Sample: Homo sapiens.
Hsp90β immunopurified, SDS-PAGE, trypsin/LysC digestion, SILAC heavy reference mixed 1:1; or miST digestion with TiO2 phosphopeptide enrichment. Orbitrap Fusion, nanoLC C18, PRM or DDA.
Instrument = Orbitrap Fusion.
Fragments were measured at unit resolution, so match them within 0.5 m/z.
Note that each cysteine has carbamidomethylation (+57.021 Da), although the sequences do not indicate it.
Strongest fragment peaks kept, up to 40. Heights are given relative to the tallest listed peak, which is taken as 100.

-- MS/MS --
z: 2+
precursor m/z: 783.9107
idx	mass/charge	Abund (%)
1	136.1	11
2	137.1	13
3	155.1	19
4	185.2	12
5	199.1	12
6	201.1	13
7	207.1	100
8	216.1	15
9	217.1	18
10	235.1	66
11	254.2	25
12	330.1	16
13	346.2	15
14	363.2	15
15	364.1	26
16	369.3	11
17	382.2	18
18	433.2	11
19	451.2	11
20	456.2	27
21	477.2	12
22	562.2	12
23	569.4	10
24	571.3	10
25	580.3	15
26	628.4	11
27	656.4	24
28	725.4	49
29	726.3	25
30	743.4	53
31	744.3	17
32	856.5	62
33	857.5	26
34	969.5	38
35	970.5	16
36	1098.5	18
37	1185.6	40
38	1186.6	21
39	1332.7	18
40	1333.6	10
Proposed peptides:
1) SFFSEIISSISDVK(+8.01) | firm, 99%
Chemical formula: C65[13C]6H111N13[15N]2O24; Theoretical neutral mass: 1565.8068 Da; Precursor mass error: +0.0 ppm; Share of listed intensity explained: 81%; Bond coverage: 12 of 13; Observed mass: 1565.807 Da; Residues the ladder does not order: S1-F2
Ions assigned: 207.1 = a2; 235.1 = b2; 856.5 = y8; 743.4 = y7; 725.4 = y7-H2O; 1185.6 = y11; 969.5 = y9; 456.2 = y4; 857.5 = y8 isotope; 364.1 = b3-H2O; 254.2 = y2; 656.4 = y6; 1186.6 = y11 isotope; 155.1 = y1; 1332.7 = y12; 217.1 = b2-H2O; 382.2 = b3; 1098.5 = y10; 744.3 = y7 isotope; 970.5 = y9 isotope; 363.2 = y7-H2O 2+; 580.3 = b5-H2O; 137.1 = y1-H2O; 451.2 = b4-H2O; 369.3 = y3; 569.4 = y5; 1333.6 = y12 isotope